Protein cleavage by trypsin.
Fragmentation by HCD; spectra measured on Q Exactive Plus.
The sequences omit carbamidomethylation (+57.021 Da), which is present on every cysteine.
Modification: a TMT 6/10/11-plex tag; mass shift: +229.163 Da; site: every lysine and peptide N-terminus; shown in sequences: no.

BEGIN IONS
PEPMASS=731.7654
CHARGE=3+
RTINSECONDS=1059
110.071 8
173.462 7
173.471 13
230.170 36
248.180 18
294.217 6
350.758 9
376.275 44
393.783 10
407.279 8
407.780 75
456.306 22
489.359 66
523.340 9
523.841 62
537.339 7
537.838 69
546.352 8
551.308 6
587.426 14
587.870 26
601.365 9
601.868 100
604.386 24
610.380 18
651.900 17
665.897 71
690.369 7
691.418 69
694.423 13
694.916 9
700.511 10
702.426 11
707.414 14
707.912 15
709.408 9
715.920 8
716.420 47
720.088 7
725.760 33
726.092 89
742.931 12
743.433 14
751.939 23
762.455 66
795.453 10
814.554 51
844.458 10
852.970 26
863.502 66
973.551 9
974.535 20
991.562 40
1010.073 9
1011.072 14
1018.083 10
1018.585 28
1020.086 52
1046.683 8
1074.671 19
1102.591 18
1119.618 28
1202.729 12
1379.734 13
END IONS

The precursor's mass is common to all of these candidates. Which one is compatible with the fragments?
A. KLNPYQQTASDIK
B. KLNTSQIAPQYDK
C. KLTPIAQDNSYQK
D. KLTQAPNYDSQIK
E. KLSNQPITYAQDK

Final answer: A, KLNPYQQTASDIK. Matched b and y ion counts: 26 for A, 9 for B, 5 for C, 7 for D and 5 for E.

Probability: 0.99
Peak labels: 230.170 -> tag ion | 294.217 -> b1++ | 350.758 -> b2++ | 376.275 -> y1 | 407.780 -> b3++ | 456.306 -> b4++ | 489.359 -> y2 | 537.838 -> b5++ | 551.308 -> y8-H2O++ | 587.426 -> b1 | 601.868 -> b6++ | 604.386 -> y3 | 665.897 -> b7++ | 690.369 -> y10++ | 691.418 -> y4 | 700.511 -> b2 | 707.414 -> b8-H2O++ | 707.912 -> b8-NH3++ | 716.420 -> b8++ | 725.760 -> p-H2O+++ | 726.092 -> p-NH3+++ | 742.931 -> b9-H2O++ | 743.433 -> b9-H2O++ iso1 | 751.939 -> b9++ | 762.455 -> y5 | 795.453 -> b10++ | 814.554 -> b3 | 844.458 -> b11-NH3++ | 852.970 -> b11++ | 863.502 -> y6 | 973.551 -> y7-H2O | 974.535 -> y7-NH3 | 991.562 -> y7 | 1074.671 -> b5 | 1102.591 -> y8-NH3 | 1119.618 -> y8 | 1202.729 -> b6 | 1379.734 -> y10